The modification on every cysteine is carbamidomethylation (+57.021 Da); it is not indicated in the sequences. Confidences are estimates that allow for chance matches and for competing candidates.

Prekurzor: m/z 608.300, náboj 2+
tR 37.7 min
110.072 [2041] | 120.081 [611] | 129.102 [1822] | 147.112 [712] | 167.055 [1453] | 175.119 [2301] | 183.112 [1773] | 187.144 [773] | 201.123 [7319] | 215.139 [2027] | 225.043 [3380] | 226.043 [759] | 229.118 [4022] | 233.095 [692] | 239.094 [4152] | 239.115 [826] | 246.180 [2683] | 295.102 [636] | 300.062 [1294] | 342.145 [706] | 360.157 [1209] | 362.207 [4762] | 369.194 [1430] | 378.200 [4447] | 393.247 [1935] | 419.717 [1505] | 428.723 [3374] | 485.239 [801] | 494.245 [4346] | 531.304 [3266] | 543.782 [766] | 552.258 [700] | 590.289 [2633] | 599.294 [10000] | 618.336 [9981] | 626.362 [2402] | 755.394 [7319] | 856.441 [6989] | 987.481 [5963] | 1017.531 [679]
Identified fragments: y1 +R 175.12; y4 +GLW 531.30; y5 +S 618.34; y6 +H 755.39; y6^2 378.20; y7 +T 856.44; y7^2 428.72; y8 +M 987.48; y8^2 494.25; y9^2 +V 543.78; b2 +EV 229.12; b3 +M 360.16; y6-H2O^2 369.19; y7-H2O^2 419.72; y8-H2O^2 485.24; b3-H2O 342.15; a2 201.12; precursor-H2O^2 599.29; int MT 233.10; int TH 239.12; H immonium 110.07
Suggested sequence: EVMTHSGLWR
Confidence in the match: almost certain
Monoisotopic mass: 1214.5866 Da | Explained intensity: 69% | Bonds covered: 7 of 9 | Order not fixed by the main ion series: G7-W9

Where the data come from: Sampled organism(s): Homo sapiens. Fragment ions were generated by HCD.